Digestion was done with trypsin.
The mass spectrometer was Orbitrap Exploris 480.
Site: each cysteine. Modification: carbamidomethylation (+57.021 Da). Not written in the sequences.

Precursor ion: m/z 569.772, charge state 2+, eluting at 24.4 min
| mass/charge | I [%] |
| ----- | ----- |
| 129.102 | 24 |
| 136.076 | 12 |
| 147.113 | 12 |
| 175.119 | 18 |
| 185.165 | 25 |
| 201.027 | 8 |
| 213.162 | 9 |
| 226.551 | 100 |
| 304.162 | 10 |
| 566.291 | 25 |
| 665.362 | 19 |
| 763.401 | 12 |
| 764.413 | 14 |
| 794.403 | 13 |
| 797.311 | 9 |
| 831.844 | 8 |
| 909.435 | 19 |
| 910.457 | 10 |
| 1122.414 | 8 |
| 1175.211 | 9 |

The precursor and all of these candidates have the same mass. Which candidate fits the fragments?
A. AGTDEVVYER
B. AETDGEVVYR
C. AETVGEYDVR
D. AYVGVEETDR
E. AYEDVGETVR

AGTDEVVYER, labeled A.

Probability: 99%
Explained peaks:
ion	m/z
y1	175.119
y2	304.162
y4	566.291
y5	665.362
y6	794.403
y7	909.435
imm. Y	136.076